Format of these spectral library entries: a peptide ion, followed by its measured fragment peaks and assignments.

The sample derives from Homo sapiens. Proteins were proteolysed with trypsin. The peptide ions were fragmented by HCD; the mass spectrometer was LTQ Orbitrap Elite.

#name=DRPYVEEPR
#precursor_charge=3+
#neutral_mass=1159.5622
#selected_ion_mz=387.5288
Ion m/z	Abund (%)	assignment
102.0554	11.4	imm(E)
110.0717	5.2
120.0814	5.9
129.1026	13.5
131.0706	12.9
136.0762	8.2	imm(Y)
147.1017	8.7
149.0811	15.2
158.0931	4.7	y(1)-NH3
175.1192	27.0	y(1)
178.0540	9.4
185.1651	100.0
196.1445	4.5
197.1291	7.9
205.1079	4.1
211.6548	10.3
213.1600	33.8
223.1115	5.9
252.6326	7.5
255.1082	4.0	b(2)-NH3
255.1457	6.6	y(2)-NH3
272.1357	4.8	b(2)
272.1713	33.3	y(2)
276.1671	88.7
288.2039	4.0
297.1528	3.9	y(7)³⁺
315.1646	7.9	y(5)²⁺
378.2117	10.0
391.1947	6.4
416.2614	4.8
418.2063	5.3
462.2310	23.2
504.2559	8.4	a(4)
512.2473	5.7	y(4)-H2O
530.2580	19.4	y(4)
531.2805	7.6
532.2511	29.3	b(4)
561.2997	89.7
631.3202	5.9	b(5)
660.3692	14.3
$$$$
Est. probability: 99%

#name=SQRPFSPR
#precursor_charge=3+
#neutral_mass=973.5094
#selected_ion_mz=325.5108
Ion m/z	Abund (%)	assignment
104.0533	5.6
105.0664	23.1
112.0873	11.3	imm(R-NH3)
115.0873	5.1
120.0812	12.8	imm(F)
129.1024	20.5
140.0819	4.9
157.1087	7.3	y(1)-H2O
159.1133	5.8
175.1192	35.6	y(1)
181.0614	8.5
186.6040	5.8	b(3)²⁺
213.2175	6.5
216.0984	7.8	b(2)
217.1338	5.2
246.1580	4.6
255.1444	12.7	y(2)-NH3
262.6348	9.5
268.1418	22.9
272.1718	41.3	y(2)
286.1536	5.9
294.6660	8.1
302.1662	13.3	y(5)²⁺
304.1564	16.8
304.4991	10.9
331.7029	9.0
359.2041	31.3	y(3)
371.7076	7.9	y(6)-NH3²⁺
372.2021	12.3	b(3)
380.2169	64.8	y(6)²⁺
386.2025	4.6
435.2422	11.7	y(7)-H2O²⁺
435.7329	100.0	y(7)-NH3²⁺
444.2463	52.1	y(7)²⁺
484.2674	5.1
506.2738	15.9	y(4)
599.2910	5.4	b(5)-NH3
603.3251	41.6	y(5)
616.3266	6.2	b(5)
662.4000	5.2
$$$$
Est. probability: 99%

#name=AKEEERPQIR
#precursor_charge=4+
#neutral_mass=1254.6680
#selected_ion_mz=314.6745
Ion m/z	Abund (%)	assignment
102.0556	17.7	imm(E)
112.0873	10.4	imm(R-NH3)
120.0812	11.1
129.1026	100.0
158.0928	10.2	y(1)-NH3
175.1192	41.3	y(1)
200.1396	12.1	b(2)
207.6266	9.3
212.3851	13.3
248.6487	10.3	y(4)-NH3²⁺
257.1606	11.6	y(4)²⁺
288.2032	18.3	y(2)
322.6736	16.1
335.2130	20.8	y(5)²⁺
363.1827	8.3	b(6)-H2O²⁺
371.8665	8.9
372.1939	19.8	b(6)²⁺
377.8693	14.4
378.1997	24.1
382.2159	10.8
383.5446	10.4
383.8741	17.4
384.2030	32.2
389.8756	33.1
390.7285	10.1	y(6)-H2O²⁺
391.2236	13.5	y(6)-NH3²⁺
395.5528	13.8	y(9)³⁺
399.2348	34.1	y(3)-NH3
399.7322	36.1	y(6)²⁺
446.2428	7.6
446.7400	8.1
455.2480	16.0	y(7)-H2O²⁺
464.2533	18.2	y(7)²⁺
502.2543	11.8
510.7653	7.6
511.2578	16.0
513.3157	19.5	y(4)
519.7712	23.7	y(8)-H2O²⁺
520.2679	26.0	y(8)-NH3²⁺
528.7756	60.0	y(8)²⁺
$$$$
Est. probability: 99%

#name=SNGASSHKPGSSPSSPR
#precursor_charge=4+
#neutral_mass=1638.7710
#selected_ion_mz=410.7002
Ion m/z	Abund (%)	assignment
101.0714	20.4	int. GA-CO
110.0719	31.9	imm(H)
115.0506	23.7
129.0661	15.7	int. GA
129.1025	34.6
157.0609	40.6
175.1191	30.6	y(1)
185.0560	20.4	b(2)-NH3
198.0873	9.9
202.0820	34.0	b(2)
212.0105	26.4
212.0349	11.7
225.0961	9.7	int. SH
255.1451	13.9	y(2)-NH3
259.1024	9.9	b(3)
266.1597	11.6	int. HK
272.1442	54.4
272.1730	31.5	y(2)
272.6498	12.5
285.1195	39.5
312.1307	10.6	b(4)-H2O
359.2040	45.2	y(3)
387.5643	8.6
389.5375	9.4
428.2285	11.0	y(4)-H2O
437.5532	8.8	y(13)³⁺
439.7128	9.2
440.2250	12.2	int. SSHK
446.2364	100.0	y(4)
456.2195	11.0
480.2354	10.4	y(15)³⁺
500.2666	8.9	y(10)²⁺
506.5756	8.9
512.5795	14.0
525.2791	19.9	y(5)-H2O
531.7401	10.0
543.2881	75.1	y(5)
768.3600	13.4	y(16)-NH3²⁺
871.4271	46.9	y(9)
872.4199	13.3
$$$$
Est. probability: 99%

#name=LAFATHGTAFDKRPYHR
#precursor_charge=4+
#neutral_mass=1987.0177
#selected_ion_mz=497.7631
Ion m/z	Abund (%)	assignment
103.0218	15.8
110.0718	15.0	imm(H)
120.0812	59.1	imm(F)
121.0323	8.5
129.1026	12.0
134.9936	14.4
157.1338	35.0	a(2)
175.1193	28.0	y(1)
178.0535	25.4
185.1290	20.8	b(2)
185.1648	9.6
187.0903	7.9
191.1182	13.3	int. AF-CO
195.0147	23.7
210.0251	8.5
219.1131	12.3	int. AF
221.1287	38.1
229.6400	17.6
235.0940	8.2
249.1238	43.2
277.1186	14.8
286.1656	26.3	y(6)³⁺
412.7408	11.7
428.7493	100.0	y(6)²⁺
458.2726	50.0
495.5887	17.7	y(12)³⁺
529.2733	10.5	y(13)³⁺
572.2955	8.5	y(4)
601.9742	15.9	y(15)³⁺
616.3555	8.1
625.6535	15.3	y(16)³⁺
639.8485	13.5
674.3506	34.7	y(11)²⁺
687.4175	7.6
717.3903	40.1
733.3846	15.8
742.8794	17.3	y(12)²⁺
793.4075	7.3	y(13)²⁺
793.9028	9.1	y(13)²⁺+i
948.4156	7.6
$$$$
Est. probability: 99%